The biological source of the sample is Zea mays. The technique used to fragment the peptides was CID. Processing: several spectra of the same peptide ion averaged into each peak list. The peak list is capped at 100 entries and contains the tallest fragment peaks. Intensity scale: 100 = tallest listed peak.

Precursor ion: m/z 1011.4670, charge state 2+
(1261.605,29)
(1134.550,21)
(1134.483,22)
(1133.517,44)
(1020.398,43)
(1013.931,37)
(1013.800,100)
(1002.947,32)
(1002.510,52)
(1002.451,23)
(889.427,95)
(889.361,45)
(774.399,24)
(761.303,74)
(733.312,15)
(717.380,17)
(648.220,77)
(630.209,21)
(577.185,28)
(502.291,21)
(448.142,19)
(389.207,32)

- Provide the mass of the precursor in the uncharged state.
  Taking the proton mass 1.00728 off the m/z and then multiplying by 2 gives 2020.919 Da.

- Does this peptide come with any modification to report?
  Yes, the peptide bears carbamidomethylation on C2 and deamidation on N11.

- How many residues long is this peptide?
  It has 19 residues.

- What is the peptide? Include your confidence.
  SC(+57.02)AEEAIQMLN(+0.98)GSQIGGQK
Chance of being right: 0.99

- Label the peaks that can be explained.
  389.207	y4+
448.142	b4+
502.291	y5+
577.185	b5+
630.209	b6-H2O+
648.220	b6+
717.380	y7+
733.312	a7+
761.303	b7+
774.399	y8+
889.361	b8+
889.427	y9+
1002.451	precursor-H2O++
1002.510	y10+
1002.947	precursor-NH3++
1020.398	b9+
1261.605	y12+

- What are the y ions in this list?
  y4, y5, y7, y8, y9, y10 and y12.

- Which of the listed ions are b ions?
  b4, b5, b6, b7, b8 and b9.